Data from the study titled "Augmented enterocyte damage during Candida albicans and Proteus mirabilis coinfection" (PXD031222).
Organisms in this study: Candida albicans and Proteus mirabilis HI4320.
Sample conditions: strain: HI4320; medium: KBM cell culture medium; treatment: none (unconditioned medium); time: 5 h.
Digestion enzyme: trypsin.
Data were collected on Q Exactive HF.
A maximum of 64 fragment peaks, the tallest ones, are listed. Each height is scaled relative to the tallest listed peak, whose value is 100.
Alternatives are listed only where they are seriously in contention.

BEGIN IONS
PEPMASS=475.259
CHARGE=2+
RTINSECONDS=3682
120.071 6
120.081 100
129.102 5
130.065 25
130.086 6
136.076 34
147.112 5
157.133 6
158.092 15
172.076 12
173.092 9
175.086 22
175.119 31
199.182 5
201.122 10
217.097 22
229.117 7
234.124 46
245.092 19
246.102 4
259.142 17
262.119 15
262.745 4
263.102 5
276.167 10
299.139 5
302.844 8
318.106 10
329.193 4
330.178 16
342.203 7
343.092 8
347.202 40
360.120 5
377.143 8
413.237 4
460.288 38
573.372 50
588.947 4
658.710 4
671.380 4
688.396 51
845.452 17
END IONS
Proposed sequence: FNDIKNAK
Conf.: 95%
Next best: none found
Formula: C42H68N12O13
Matched intensity: 51%
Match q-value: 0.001
Species: Candida albicans
Order taken from the database: F1-N2, K5-A7
Ions assigned: 120.081 (F immonium), 688.396 (y6), 573.372 (y5), 234.124 (a2), 460.288 (y4), 245.092 (b2-17), 262.119 (b2), 201.122 (y2-17), 377.143 (b3), 229.117 (internal-DI), 130.086 (y1-17), 360.120 (b3-17), 147.112 (y1), 129.102 (y1-18)